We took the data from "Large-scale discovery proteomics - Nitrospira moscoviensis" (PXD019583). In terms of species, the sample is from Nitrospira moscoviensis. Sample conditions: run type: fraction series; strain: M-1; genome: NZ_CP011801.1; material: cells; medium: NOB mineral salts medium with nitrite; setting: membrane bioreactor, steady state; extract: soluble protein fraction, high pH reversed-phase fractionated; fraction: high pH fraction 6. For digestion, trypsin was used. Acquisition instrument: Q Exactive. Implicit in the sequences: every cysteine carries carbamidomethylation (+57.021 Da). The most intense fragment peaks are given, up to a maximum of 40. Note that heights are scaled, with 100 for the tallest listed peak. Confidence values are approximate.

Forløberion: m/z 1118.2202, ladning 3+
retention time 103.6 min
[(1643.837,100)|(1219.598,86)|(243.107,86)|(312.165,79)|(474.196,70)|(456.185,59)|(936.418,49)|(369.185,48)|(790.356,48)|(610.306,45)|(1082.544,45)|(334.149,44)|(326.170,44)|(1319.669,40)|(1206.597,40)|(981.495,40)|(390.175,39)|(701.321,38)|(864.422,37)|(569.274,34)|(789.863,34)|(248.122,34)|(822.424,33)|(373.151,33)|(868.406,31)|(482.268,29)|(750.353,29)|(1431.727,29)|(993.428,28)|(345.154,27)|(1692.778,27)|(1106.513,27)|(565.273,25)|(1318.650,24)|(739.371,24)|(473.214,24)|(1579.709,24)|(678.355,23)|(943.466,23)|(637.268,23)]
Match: QNFTLDQLDQAHNALPDIVHTLEEQLGHGV
Confidence: good
Modifications: none; Mass error: -2.9 ppm; Share of listed intensity explained: 66%; Neutral mass: 3351.639 Da
Explained peaks: y3 = 312.165 | y4 = 369.185 | y5 = 482.268 | y7 = 739.371 | y8 = 868.406 | y9 = 981.495 | y10 = 1082.544 | y11 = 1219.598 | y11++ = 610.306 | y12 = 1318.650 | y15 = 1643.837 | y15++ = 822.424 | y26++ = 1431.727 | b2 = 243.107 | b3 = 390.175 | b3-NH3 = 373.151 | b4-H2O = 473.214 | b4-NH3 = 474.196 | b6-H2O = 701.321 | b14-NH3 = 1579.709 | b14-H2O++ = 789.863 | b14-NH3++ = 790.356 | b15-NH3 = 1692.778 | internal LPD = 326.170